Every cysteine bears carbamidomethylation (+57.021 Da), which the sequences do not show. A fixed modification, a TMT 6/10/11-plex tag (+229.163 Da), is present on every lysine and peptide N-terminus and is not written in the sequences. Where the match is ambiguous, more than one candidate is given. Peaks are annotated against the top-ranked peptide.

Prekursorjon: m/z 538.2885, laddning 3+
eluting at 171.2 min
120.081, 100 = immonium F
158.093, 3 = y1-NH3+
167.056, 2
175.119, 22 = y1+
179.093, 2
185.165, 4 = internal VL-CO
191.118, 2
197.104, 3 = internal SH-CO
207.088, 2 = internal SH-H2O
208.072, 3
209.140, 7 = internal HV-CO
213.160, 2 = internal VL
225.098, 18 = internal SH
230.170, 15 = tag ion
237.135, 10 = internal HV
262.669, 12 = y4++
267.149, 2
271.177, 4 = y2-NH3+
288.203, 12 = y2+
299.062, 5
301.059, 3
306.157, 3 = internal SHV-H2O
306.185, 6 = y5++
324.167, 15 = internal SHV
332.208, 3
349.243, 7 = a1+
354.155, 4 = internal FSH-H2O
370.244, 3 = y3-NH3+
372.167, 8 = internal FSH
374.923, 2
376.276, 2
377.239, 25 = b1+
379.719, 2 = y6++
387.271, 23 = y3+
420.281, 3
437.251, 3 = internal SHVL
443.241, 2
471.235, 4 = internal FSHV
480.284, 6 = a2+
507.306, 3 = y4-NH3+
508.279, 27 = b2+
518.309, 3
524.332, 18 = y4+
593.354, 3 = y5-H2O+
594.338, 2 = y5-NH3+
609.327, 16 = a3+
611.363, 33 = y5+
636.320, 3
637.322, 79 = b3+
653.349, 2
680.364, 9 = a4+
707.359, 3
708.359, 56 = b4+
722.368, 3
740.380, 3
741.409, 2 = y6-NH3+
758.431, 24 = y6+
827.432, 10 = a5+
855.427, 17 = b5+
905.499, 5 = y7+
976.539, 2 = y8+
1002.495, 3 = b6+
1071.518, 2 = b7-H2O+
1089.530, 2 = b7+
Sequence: FMEAFFSHVLR
Probability: 0.99
Molecular formula: C74[13C]4H114N17[15N]O17S
Theoretical neutral mass: 1611.8435 Da
Matched intensity: 93%
Backbone bonds with an ion: 10 of 10
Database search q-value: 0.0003
From protein: Leucine-rich repeat-containing protein 41 (LRRC41, Q15345)
Organism: Homo sapiens

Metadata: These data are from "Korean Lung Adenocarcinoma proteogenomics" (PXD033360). Taxonomy: Homo sapiens. The sample: material: lung tissue; clinical group: never-smoker lung adenocarcinoma without EGFR or ALK alteration; extract: tryptic peptides, high-pH reversed-phase fraction, global proteome; fraction: 8. The protein sample was treated with trypsin for digestion. Mass spectrometer: Q Exactive. Fragmentation method: HCD.